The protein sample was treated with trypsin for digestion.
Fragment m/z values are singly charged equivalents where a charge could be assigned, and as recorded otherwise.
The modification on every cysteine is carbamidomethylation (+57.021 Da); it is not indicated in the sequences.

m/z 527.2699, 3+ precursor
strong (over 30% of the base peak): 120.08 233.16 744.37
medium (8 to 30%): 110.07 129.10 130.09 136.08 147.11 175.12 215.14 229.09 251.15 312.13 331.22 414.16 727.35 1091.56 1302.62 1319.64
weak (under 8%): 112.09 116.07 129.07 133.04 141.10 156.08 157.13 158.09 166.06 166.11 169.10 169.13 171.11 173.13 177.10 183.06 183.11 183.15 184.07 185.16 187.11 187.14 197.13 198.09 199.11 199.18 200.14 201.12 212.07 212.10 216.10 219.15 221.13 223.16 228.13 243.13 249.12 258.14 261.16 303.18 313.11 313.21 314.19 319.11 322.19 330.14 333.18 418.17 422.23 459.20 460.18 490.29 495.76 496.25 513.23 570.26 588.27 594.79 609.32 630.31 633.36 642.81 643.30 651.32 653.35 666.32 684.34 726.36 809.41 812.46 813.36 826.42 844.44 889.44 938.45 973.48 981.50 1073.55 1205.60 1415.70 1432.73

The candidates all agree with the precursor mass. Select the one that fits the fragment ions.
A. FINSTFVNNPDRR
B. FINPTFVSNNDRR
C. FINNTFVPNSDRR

FINNTFVPNSDRR, candidate C. How many b and y ions does each candidate match? 8 for A, 7 for B and 11 for C.

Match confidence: firm
Ions assigned: {"Imm-F": 120.08, "a2": 233.16, "y6": 744.37, "y1": 175.12, "y11": 1319.64, "y6-NH3": 727.35, "y2": 331.22, "y11-NH3": 1302.62, "int(NN)": 229.09, "int(PNSD)": 414.16, "y9": 1091.56, "int(NNT-H2O)": 312.13, "b2": 261.16, "y6-H2O": 726.36, "y10": 1205.60, "int(VP)": 197.13, "int(NNT)": 330.14, "y7(2+)": 422.23, "y8(2+)": 495.76, "int(PNSDR)": 570.26, "y2-H2O": 313.21, "int(TF)": 249.12, "y7-NH3": 826.42, "int(TF-CO)": 221.13, "int(NT)": 216.10, "y12": 1432.73, "y2(2+)": 166.11, "y9-H2O": 1073.55, "Imm-R-NH3": 112.09, "y2-NH3": 314.19, "int(IN-CO)": 200.14, "int(IN)": 228.13, "int(PN)": 212.10, "y8-NH3": 973.48, "y1-NH3": 158.09, "y10-NH3(2+)": 594.79, "y12-NH3": 1415.70, "y11-H2O(2+)": 651.32, "int(NT-H2O)": 198.09, "int(VP-CO)": 169.13}